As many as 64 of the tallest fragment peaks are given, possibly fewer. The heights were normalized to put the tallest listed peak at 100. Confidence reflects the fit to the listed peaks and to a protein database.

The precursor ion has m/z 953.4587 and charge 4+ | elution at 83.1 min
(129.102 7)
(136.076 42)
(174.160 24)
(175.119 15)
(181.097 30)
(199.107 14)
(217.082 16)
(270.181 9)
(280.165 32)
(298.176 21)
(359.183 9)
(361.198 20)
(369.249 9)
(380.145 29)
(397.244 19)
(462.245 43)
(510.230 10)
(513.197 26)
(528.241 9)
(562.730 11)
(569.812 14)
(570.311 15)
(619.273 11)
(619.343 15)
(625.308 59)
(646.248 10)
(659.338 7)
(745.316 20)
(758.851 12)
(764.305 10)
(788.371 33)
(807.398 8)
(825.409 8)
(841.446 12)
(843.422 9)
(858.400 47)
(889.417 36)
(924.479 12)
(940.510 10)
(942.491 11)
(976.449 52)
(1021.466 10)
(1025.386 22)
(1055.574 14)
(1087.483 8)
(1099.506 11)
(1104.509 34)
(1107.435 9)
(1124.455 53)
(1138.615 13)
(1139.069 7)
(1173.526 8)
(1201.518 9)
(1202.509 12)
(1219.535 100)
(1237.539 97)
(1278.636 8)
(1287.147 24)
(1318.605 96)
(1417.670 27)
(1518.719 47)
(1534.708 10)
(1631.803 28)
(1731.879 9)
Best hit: TDYPGTENM[Oxidation]VIPTVVGGGSTSVITVVDQSTYYTWR isolated at M+1 - 98%
PTMs: oxidation on M9
Bonds covered: 20 of 34
Peak assignments:
- 175.119: y1
- 361.198: y2
- 462.245: y3
- 625.308: y4
- 788.371: y5
- 889.417: y6
- 976.449: y7
- 1104.509: y8
- 1219.535: y9
- 1318.605: y10
- 1417.670: y11
- 1518.719: y12
- 1631.803: y13
- 1287.147: y24++
- 217.082: b2
- 380.145: b3
- 764.305: b7
- 1025.386: b9
- 1124.455: b10
- 1237.539: b11
- 1534.708: b14
- 1087.483: y8-NH3
- 1201.518: y9-H2O
- 1202.509: y9-NH3
- 807.398: y13-H2O++
- 1278.636: y24-NH3++
- 1107.435: b10-NH3
- 181.097: int. PT-H2O
- 199.107: int. PT
- 280.165: int. PTV-H2O
- 298.176: int. PTV
- 397.244: int. PTVV
- 646.248: int. PGTENM[Oxidation]
- 136.076: imm(Y)

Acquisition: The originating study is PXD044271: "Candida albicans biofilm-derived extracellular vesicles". Sample organism: Candida albicans. Conditions of this sample: strain: SC5314; material: biofilm-derived extracellular vesicles; medium: RPMI 1640 with HEPES; time: 48 h biofilm growth. The protease used was trypsin. Instrument for these spectra: Q Exactive HF.